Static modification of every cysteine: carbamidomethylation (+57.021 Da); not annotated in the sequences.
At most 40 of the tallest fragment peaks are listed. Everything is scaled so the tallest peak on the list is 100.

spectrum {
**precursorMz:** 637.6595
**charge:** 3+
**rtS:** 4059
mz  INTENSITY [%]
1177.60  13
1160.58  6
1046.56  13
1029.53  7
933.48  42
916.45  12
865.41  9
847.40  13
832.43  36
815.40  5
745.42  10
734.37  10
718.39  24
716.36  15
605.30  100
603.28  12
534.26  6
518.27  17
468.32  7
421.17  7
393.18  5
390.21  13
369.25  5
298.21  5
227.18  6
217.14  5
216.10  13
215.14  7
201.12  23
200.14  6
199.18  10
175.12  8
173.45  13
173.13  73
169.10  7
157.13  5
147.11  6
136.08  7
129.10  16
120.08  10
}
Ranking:
#1 TVGTDFIMITNISQTNR (confident, 99%)
Precursor mass error: -0.0 ppm
Matched intensity: 80%
Protein: Xanthine dehydrogenase accessory protein (SMUL_2094, A0AA86AMZ2)
Position in protein: 121-137
Residues whose order the peaks leave open: T1-V2, G3-I7, T15-N16
Explained peaks: 120.08 -> immonium F; 173.13 -> a2; 175.12 -> y1; 201.12 -> b2; 215.14 -> int IT; 216.10 -> int TN; 390.21 -> y3; 421.17 -> int GTDF; 518.27 -> y4; 603.28 -> b6-18; 605.30 -> y5; 716.36 -> b7-18; 718.39 -> y6; 734.37 -> b7; 815.40 -> y7-17; 832.43 -> y7; 847.40 -> b8-18; 865.41 -> b8; 916.45 -> y8-17; 933.48 -> y8; 1029.53 -> y9-17; 1046.56 -> y9; 1160.58 -> y10-17; 1177.60 -> y10

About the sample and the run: Organisms in this study: Sulfurospirillum multivorans and Sulfurospirillum cavolei NBRC 109482. Digest: trypsin. The peptide ions were fragmented by HCD; the mass spectrometer was Orbitrap Fusion.